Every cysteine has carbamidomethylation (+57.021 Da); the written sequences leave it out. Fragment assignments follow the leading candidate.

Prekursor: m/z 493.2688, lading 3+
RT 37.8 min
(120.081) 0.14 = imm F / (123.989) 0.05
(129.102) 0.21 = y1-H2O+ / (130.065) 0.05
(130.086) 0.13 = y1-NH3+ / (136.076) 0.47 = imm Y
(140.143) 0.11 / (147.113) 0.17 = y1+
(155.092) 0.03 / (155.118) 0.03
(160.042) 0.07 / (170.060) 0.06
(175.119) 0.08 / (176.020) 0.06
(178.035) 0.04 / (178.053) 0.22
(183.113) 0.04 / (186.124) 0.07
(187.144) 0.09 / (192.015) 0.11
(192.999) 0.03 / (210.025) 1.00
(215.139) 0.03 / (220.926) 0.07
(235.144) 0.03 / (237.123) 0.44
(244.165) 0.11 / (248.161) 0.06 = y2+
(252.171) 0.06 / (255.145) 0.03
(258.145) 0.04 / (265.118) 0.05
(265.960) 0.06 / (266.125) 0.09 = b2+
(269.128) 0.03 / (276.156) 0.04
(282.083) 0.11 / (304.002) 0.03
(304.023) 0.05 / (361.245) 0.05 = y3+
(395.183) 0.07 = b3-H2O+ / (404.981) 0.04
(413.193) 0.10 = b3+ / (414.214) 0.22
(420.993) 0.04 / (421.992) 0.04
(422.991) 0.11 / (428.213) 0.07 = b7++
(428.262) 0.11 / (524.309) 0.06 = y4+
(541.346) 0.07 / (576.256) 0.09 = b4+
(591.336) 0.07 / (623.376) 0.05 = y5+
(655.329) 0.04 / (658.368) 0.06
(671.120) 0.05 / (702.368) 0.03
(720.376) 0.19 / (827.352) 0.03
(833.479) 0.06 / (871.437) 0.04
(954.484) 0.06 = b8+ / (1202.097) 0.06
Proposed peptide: HQFYPT(-h2o)VVYLTK
Probability: 85%
PTMs: dehydration on T6 | Molecular formula: C73H104N16O17 | Calculated monoisotopic mass: 1476.7765 Da | Bond coverage: 8 of 11 | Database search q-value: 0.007 | Protein: E3 ubiquitin-protein ligase synoviolin (SYVN1, Q86TM6) | Location: 27-38 | Measured neutral mass: 1476.785 Da

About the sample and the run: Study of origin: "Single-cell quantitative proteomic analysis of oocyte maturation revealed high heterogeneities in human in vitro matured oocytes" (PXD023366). The sample was sourced from Homo sapiens. The sample: material: oocyte (single cell); time: germinal vesicle stage; treatment: none (immature). Digested with trypsin. Note that the data were acquired on Q Exactive HF with HCD fragmentation.